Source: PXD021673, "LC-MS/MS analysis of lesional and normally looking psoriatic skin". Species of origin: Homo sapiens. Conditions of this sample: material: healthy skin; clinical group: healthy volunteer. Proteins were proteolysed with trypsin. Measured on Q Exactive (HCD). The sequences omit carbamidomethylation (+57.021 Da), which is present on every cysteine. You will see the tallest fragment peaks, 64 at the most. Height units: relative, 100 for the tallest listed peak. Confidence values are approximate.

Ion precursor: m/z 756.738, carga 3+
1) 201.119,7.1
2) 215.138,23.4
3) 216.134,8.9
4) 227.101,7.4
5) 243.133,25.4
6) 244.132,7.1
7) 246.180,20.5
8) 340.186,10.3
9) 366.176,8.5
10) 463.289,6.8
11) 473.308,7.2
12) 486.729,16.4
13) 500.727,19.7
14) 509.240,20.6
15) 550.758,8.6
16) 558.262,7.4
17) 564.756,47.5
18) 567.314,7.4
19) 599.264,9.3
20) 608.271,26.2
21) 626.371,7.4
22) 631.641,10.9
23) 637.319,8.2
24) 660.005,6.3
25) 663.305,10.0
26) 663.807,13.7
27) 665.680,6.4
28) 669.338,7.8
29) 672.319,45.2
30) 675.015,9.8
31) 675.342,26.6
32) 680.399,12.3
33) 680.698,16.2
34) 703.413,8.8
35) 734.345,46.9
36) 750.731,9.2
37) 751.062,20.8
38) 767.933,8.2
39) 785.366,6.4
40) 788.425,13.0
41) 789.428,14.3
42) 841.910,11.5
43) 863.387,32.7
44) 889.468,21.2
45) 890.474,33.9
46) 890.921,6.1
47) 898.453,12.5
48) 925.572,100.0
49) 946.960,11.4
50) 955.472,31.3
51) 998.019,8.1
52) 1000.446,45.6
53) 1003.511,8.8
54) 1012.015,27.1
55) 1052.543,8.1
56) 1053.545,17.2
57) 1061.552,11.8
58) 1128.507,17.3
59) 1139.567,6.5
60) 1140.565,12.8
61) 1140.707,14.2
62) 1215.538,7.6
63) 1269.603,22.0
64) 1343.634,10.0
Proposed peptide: VESRFDEHQSKPEILNLVK 0.99
Molecular formula: C100H162N28O32; Calculated mass: 2267.1910 Da; Explained intensity: 74%; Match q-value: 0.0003; Observed mass: 2267.192 Da; Order taken from the database: V1-E2, S3-D6, P12-E13
Interpreted peaks:
246.180  y2
473.308  y4
925.572  y8
463.289  y8(2+)
1140.707  y10
703.413  y12(2+)
767.933  y13(2+)
680.698  y17(3+)
734.345  b6
863.387  b7
1000.446  b8
500.727  b8(2+)
1128.507  b9
564.756  b9(2+)
1215.538  b10
608.271  b10(2+)
1343.634  b11
672.319  b11(2+)
785.366  b13(2+)
841.910  b14(2+)
898.453  b15(2+)
955.472  b16(2+)
1012.015  b17(2+)
1061.552  b18(2+)
626.371  y11-17(2+)
890.474  y15-17(2+)
599.264  b10-18(2+)
663.807  b11-17(2+)
946.960  b16-17(2+)
1003.511  b17-17(2+)
1052.543  b18-18(2+)
750.731  parent-18(3+)
751.062  parent-17(3+)
215.138  internal-EI-28
216.134  internal-SK
227.101  internal-PE
243.133  internal-EI
340.186  internal-PEI
567.314  internal-PEILN
680.399  internal-PEILNL